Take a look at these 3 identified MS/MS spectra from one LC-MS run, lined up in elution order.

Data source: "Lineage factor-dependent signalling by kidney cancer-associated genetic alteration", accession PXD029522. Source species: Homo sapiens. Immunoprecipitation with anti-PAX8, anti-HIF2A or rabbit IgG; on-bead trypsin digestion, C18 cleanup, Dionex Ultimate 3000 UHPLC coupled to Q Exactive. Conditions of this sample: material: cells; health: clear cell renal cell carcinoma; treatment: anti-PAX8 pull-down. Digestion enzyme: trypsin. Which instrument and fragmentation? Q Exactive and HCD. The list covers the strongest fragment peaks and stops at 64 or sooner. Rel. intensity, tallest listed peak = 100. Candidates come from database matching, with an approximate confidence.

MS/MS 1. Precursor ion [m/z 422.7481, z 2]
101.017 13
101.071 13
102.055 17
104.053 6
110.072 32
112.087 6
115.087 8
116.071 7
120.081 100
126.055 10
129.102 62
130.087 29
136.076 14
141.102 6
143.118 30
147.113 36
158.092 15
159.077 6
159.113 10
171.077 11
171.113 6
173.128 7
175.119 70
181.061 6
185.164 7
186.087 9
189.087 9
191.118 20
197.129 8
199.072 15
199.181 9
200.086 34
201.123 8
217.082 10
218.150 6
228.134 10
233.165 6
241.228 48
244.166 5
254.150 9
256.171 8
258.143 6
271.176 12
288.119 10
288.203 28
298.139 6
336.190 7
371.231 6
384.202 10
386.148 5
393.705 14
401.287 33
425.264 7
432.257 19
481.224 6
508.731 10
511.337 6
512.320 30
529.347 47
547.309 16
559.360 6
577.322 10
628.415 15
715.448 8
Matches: {"ESVQILR": "99%"}
Assignments:
y(1) 175.119
y(4) 529.347
y(3) 401.287
y(4)-NH3 512.320
y(2) 288.203
a(1) 102.055
b(2)-H2O 199.072
y(5) 628.415
y(1)-NH3 158.092
imm Q 101.071
y(2)-NH3 271.176
b(2) 217.082
a(2) 189.087
y(6) 715.448
y(4)-H2O 511.337
imm R-NH3 112.087
b(3)-H2O 298.139

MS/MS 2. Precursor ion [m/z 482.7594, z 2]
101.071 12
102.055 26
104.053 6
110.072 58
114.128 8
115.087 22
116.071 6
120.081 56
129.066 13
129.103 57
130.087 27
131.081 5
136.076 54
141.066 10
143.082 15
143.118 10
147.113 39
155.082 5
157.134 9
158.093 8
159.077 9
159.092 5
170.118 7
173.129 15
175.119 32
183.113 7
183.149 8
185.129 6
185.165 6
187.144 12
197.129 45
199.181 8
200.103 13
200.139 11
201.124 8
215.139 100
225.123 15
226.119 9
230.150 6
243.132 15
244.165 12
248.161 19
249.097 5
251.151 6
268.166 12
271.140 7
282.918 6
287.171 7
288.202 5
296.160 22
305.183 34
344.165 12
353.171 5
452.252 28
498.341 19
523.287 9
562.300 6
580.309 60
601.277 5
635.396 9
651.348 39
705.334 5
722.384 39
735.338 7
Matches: {"ELAAGAFGTK": "99%"}
Assignments:
a(2) 215.139
y(6) 580.309
y(1)-H2O 129.103
imm F 120.081
y(7) 651.348
y(1) 147.113
y(8) 722.384
y(3) 305.183
y(4) 452.252
y(1)-NH3 130.087
a(1) 102.055
b(3)-H2O 296.160
internal-AA-CO 115.087
y(2) 248.161
b(2) 243.132
b(2)-H2O 225.123
internal-AA 143.082
internal-AAG 200.103
internal-AG 129.066
internal-AG-CO 101.071
internal-GT-H2O 141.066
internal-LA-CO 157.134
internal-GT 159.077
y(5) 523.287
y(3)-H2O 287.171
internal-AAGA 271.140
y(2)-H2O 230.150
internal-LA 185.129
y(6)-H2O 562.300
internal-GT-CO 131.081

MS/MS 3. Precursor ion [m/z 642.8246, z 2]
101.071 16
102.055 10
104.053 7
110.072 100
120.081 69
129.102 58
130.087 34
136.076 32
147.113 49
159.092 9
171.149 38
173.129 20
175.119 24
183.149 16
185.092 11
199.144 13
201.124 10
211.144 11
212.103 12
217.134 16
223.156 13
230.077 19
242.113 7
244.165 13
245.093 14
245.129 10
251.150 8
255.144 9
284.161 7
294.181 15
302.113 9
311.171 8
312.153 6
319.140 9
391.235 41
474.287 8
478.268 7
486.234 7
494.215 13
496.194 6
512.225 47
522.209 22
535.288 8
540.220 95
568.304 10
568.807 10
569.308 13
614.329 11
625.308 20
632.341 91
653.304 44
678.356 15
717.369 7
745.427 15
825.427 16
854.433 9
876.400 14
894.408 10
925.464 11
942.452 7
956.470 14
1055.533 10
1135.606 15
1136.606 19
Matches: {"QTVMFSATFPR": "99%"}
Assignments:
imm F 120.081
y(1) 175.119
a(1) 101.071
y(7) 825.427
y(6) 678.356
y(8) 956.470
b(2)-H2O 212.103
y(9) 1055.533
y(2)-NH3 255.144
b(3)-H2O 311.171
imm M 104.053
b(3)-NH3 312.153